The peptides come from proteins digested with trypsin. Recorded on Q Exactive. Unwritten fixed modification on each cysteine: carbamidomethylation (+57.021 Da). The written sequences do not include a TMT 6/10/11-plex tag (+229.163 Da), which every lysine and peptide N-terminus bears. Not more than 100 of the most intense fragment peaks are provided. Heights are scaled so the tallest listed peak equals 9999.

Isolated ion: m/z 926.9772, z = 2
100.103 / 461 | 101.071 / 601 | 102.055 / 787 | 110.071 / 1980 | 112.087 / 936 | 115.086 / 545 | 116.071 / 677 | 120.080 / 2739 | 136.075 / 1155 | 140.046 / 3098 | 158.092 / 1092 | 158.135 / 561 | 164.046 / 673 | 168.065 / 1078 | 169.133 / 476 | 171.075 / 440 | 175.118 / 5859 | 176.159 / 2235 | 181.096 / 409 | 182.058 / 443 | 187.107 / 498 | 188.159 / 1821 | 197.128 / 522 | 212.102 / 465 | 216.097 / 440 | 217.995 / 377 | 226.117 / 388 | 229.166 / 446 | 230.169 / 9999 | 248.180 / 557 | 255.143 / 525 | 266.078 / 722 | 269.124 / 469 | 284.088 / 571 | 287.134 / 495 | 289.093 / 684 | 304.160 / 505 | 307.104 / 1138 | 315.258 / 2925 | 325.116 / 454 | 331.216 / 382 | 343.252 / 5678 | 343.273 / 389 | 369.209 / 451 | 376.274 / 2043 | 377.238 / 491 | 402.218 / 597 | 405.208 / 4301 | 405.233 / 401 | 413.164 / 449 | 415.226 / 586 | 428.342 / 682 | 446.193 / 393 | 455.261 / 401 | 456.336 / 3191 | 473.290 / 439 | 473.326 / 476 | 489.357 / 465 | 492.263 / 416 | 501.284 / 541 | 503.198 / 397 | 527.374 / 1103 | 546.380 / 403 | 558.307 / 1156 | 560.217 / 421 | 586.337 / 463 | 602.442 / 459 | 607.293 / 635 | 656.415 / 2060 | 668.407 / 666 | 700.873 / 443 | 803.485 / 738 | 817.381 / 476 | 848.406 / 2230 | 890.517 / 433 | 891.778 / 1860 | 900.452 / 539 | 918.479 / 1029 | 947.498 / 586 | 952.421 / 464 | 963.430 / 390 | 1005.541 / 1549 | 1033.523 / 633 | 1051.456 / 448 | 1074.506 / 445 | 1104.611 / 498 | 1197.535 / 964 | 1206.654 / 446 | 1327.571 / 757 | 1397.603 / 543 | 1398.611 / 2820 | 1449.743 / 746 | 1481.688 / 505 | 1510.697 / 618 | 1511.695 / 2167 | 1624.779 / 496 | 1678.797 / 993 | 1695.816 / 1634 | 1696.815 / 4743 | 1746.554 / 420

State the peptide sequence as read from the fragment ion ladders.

Precursor record: m/z 926.9772 | charge 2+ | neutral mass 1851.940 Da.

y series (read from the C-terminus; start 19.018, water plus a proton):
y1 175.118: +156.100 = R
y2 304.160: +129.042 = E
y3 405.208: +101.048 = T
y? 848.406: +443.198 = a gap, not read here
y? 963.430: +115.024 = D
y? 1197.535: +234.105 = a gap that could be A + Y, or F + S, or H + P
y? 1397.603: +200.068 = a gap that could be A + E
y? 1510.697: +113.094 = L/I
From the final y ion to the full peptide (MH+): 342.25 = L/I with the terminal +229.16

b ladder, starting at 1.007 for a proton, read from the N-terminus:
b1 343.252: +342.245 = L/I with the terminal +229.16
b2 456.336: +113.084 = L/I
b3 527.374: +71.038 = A
b4 656.415: +129.041 = E
b5 803.485: +147.070 = F
b6 890.517: +87.032 = S
b7 1005.541: +115.024 = D
b8 1104.611: +99.070 = V

Joining the ladders at b 1104.611 and y 405.208: 344.14 = a gap, not read here

Reading, N- to C-terminus: LLAEFSDV<344.14>TER (unresolved stretches are given as masses). Mass does not tell L from I, so L stands for either.

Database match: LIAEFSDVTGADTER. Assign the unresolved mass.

Gap 344.14 -> TGAD (344.133)
Whole peptide: calculated 1851.942 Da, measured 1851.940.

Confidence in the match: 0.99
Ions assigned: imm E = 102.06 | imm R-17 = 112.09 | imm F = 120.08 | y1-17 = 158.09 | y1 = 175.12 | tag ion = 230.17 | y2-17 = 287.13 | y2 = 304.16 | a1 = 315.26 | b1 = 343.25 | y3 = 405.21 | a2 = 428.34 | b2 = 456.34 | b3 = 527.37 | b4 = 656.42 | b5 = 803.49 | y8 = 848.41 | b6 = 890.52 | y9 = 963.43 | b7 = 1005.54 | b8 = 1104.61 | y11 = 1197.54 | y13 = 1397.60 | y14 = 1510.70